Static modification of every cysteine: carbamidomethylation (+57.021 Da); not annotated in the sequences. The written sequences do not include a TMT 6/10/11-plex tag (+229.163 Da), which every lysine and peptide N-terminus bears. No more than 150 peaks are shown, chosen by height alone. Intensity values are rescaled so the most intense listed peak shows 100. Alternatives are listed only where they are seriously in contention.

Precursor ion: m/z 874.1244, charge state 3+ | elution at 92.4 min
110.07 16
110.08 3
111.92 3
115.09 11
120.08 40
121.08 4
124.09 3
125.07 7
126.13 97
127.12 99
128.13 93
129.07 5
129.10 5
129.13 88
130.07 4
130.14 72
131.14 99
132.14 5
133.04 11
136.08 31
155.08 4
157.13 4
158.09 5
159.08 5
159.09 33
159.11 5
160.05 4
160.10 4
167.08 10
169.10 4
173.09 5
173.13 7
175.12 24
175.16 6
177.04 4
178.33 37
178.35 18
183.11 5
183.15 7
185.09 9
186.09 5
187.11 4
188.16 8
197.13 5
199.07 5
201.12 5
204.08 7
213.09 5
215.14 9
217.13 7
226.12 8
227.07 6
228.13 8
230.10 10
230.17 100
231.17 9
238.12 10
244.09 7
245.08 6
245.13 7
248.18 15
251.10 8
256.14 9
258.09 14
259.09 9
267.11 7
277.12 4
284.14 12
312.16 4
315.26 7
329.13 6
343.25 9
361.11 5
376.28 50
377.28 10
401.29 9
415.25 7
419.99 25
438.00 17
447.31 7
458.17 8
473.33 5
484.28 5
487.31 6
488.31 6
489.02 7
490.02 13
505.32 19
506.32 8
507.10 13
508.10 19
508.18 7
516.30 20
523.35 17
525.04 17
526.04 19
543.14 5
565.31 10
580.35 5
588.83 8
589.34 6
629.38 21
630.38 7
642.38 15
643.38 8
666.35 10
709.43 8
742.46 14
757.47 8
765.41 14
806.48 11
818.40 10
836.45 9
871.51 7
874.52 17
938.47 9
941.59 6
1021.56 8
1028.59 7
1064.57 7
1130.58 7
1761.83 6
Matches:
* GQTLLEGQPWMETYLQDILR: 0.90
Modifications: only the fixed ones
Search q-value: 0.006
Species: Homo sapiens
Precursor neutral mass: 2619.351 Da
Ions assigned: 230.17 (cleaved tag), 127.12 (reporter ion), 131.14 (reporter ion), 126.13 (reporter ion), 128.13 (reporter ion), 129.13 (reporter ion), 130.14 (reporter ion), 159.09 (imm(W)), 136.08 (imm(Y)), 175.12 (y1), 629.38 (b4), 516.30 (b3), 742.46 (b5), 231.17 (cleaved tag 13C), 401.29 (y3), 757.47 (y6), 1021.56 (y8), 871.51 (b6), 415.25 (b2), 630.38 (b4 13C), 488.31 (a3), 158.09 (y1-NH3), 132.14 (reporter ion 13C), 160.10 (imm(W) 13C)

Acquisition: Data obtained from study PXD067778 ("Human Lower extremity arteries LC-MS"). The sample was prepared from Homo sapiens. The study screens proteins in lower extremity arteries from patients with type 2 diabetes and from non-diabetic controls to find therapeutic targets for diabetic vascular complications. Three diabetic and three control artery samples, obtained at amputation, were labelled with a 6-plex TMT and measured together in repeated injections. The protein sample was treated with trypsin for digestion. Run on TripleTOF 5600, fragmented with HCD.